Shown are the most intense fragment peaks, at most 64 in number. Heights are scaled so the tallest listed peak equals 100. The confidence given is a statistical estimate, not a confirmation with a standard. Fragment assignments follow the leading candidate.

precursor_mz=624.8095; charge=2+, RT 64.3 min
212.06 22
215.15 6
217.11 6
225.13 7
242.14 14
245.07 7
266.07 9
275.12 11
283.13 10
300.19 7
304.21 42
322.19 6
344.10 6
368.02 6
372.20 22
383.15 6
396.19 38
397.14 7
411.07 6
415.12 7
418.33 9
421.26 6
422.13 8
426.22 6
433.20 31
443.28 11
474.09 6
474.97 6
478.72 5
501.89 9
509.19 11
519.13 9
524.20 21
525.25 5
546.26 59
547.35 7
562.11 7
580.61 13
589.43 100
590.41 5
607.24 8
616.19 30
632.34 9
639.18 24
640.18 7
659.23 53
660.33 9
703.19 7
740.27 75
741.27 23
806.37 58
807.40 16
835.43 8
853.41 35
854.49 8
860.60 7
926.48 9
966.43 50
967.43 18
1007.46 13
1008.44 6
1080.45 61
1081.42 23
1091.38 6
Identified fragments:
266.07: b3-NH3
283.13: b3
304.21: y2
426.22: b4-NH3
433.20: y3
443.28: b4
546.26: y4
547.35: y4 iso1
589.43: y9++
616.19: precursor-H2O++
659.23: y5
660.33: y5 iso1
703.19: b6
806.37: y6
807.40: y6 iso1
966.43: y7
967.43: y7 iso1
1080.45: y8
1081.42: y8 iso1
Call: APNC[+57.0215]FIIEER
How sure: 0.99
Chemical formula: C54H85N15O17S | Matched intensity: 53% | Backbone bonds with an ion: 8 of 9 | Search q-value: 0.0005 | Species: Bacillus subtilis | Cleavage: one end was not made by the enzyme | Residues the ladder does not order: E9-R10

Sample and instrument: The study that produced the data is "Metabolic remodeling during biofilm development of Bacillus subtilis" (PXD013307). Sample organism: Bacillus subtilis subsp. subtilis NCIB 3610 = ATCC 6051 = DSM 10. Conditions of this sample: strain: NCIB 3610; material: pellicle biofilm cells; time: 32 h. Protease for the digest: trypsin. How were the ions fragmented? By HCD. The fragment scans are low resolution (about ±0.5 m/z).